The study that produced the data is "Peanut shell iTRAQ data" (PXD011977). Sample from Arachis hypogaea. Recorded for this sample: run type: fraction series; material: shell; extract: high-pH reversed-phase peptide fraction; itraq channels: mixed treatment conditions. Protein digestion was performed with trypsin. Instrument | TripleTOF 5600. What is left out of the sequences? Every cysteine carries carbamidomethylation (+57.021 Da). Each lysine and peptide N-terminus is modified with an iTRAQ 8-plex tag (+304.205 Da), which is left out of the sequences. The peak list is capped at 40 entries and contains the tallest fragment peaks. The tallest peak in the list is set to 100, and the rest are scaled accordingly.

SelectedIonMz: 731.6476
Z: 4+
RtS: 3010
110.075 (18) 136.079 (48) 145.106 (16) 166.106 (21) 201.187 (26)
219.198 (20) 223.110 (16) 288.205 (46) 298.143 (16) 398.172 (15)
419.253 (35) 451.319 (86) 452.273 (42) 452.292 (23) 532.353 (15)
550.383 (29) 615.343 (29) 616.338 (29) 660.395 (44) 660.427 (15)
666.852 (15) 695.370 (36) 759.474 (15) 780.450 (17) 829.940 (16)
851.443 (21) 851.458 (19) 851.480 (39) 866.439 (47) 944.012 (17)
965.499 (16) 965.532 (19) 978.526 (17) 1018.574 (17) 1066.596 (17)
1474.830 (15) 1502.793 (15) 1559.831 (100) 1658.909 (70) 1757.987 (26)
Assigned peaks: 451.319 [y1 +K] | 550.383 [y2 +V] | 851.480 [y5 +GDE] | 452.273 [b1 +F] | 615.343 [b2 +Y] | 1066.596 [b7] | 666.852 [b9++ +HE] | 695.370 [b10++ +G] | 1502.793 [b11 +I] | 1559.831 [b12 +G] | 1658.909 [b13 +V] | 1757.987 [b14 +V] | 944.012 [b15++ +E] | 978.526 [b16-H2O++] | 1474.830 [a11]
Sequence: FYPLALGHEGIGVVESVGDEVK (prob. 90%)
Modified residues: only the fixed ones
Formula: C120[13C]14H211N31[15N]2O39
Monoisotopic mass: 2922.5952 Da
Error: -11.6 ppm
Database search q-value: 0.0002
Protein's organism: Arachis hypogaea
Measured neutral mass: 2922.561 Da
Residues the ladder does not order: P3-G7, H8-E9, S16-V17, G18-E20
Probably mixed in: NLQVTASYPDGQSYQVSYNVDLR [z=4] - 616.338 [y5] | 660.395 [b3] | 965.499 [y8] | 1018.574 [b7]